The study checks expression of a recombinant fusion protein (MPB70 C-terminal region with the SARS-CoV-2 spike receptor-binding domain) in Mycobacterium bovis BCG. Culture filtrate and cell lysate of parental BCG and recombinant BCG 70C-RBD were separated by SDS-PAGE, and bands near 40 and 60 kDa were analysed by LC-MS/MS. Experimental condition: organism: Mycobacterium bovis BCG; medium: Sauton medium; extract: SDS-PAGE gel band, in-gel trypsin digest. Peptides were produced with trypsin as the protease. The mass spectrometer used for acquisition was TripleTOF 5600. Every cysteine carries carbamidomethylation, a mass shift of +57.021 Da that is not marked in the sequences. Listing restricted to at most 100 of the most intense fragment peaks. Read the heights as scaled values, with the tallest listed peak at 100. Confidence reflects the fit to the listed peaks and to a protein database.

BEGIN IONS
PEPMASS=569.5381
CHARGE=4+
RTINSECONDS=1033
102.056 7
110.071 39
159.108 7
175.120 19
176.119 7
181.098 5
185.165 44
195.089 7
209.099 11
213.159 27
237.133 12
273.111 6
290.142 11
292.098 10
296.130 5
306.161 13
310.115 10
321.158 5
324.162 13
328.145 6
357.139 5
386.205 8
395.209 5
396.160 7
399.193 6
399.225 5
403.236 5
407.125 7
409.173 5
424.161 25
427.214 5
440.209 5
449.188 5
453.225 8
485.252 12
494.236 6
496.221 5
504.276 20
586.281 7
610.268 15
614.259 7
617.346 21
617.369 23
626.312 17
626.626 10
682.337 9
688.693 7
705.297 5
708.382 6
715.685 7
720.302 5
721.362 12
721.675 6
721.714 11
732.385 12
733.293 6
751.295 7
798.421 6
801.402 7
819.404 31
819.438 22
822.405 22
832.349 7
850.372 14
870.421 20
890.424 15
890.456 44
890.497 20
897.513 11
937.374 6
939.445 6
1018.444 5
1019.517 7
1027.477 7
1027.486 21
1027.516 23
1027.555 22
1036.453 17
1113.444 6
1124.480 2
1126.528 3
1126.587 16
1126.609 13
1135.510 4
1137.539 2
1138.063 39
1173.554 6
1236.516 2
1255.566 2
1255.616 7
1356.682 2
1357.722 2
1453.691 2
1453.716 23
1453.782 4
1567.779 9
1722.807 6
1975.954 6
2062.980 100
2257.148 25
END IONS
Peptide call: LVSVHGDNPTEVHASDLTLDR
Posterior probability: 0.99
Other candidates: none close
PTMs: none; Elemental formula: C96H155N29O35; Monoisotopic mass: 2274.1240 Da; Bonds covered: 19 of 20; Order taken from the database: G6-D7
Labelled peaks: 2062.980 (y_19), 185.165 (a_2), 890.456 (y_8), 110.071 (imm. H), 1138.063 (precursor^2), 819.404 (y_7), 213.159 (b_2), 424.161 (int. HGDN), 1027.516 (y_9), 617.369 (y_5), 1453.716 (y_13), 822.405 (b_8), 504.276 (y_4), 870.421 (y_16^2), 175.120 (y_1), 626.312 (y_17^3), 1126.587 (y_10), 324.162 (int. SVH), 306.161 (int. SVH-H2O), 237.133 (int. VH), 485.252 (y_13^3), 721.362 (y_20^3), 732.385 (y_6), 209.099 (int. HA), 290.142 (y_2), 310.115 (int. HGD), 1567.779 (y_14), 386.205 (y_3-NH3), 1255.616 (y_11), 195.089 (int. HG), 102.056 (imm. E), 801.402 (y_7-H2O), 708.382 (b_7), 1975.954 (y_18), 273.111 (y_2-NH3), 1722.807 (y_16-NH3), 395.209 (int. VHAS), 427.214 (int. PTEV), 403.236 (y_3), 1356.682 (y_12)